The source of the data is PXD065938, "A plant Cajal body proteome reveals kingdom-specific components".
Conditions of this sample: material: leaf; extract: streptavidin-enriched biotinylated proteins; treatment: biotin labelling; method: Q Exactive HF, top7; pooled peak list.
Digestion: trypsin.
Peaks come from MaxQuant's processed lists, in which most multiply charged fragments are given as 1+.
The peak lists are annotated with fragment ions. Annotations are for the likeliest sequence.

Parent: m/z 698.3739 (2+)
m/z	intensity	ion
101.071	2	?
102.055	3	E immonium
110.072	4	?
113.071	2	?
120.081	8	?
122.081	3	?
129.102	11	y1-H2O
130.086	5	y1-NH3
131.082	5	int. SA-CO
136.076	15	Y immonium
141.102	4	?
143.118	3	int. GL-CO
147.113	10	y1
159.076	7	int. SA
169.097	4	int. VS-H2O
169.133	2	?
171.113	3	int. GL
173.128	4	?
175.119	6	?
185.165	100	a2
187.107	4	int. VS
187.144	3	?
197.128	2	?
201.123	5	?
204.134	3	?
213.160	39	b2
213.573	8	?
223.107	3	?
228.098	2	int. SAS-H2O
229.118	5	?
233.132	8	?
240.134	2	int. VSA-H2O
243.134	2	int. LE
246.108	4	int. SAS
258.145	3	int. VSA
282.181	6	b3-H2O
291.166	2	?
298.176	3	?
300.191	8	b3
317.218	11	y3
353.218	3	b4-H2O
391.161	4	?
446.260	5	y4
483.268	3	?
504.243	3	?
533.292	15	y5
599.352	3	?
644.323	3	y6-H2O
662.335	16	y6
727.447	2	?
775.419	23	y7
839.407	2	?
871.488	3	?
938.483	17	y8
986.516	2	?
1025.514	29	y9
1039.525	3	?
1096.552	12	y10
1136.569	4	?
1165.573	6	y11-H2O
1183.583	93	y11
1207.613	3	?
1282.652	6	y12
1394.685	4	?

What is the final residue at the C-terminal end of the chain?
Lysine, symbol K.

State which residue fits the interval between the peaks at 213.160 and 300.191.
A gap of 87.031 fits serine (S), residue mass 87.032.

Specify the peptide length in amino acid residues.
Residue count: 13.

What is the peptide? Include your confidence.
IVSASYLESEGLK, probability 0.99

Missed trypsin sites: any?
Zero.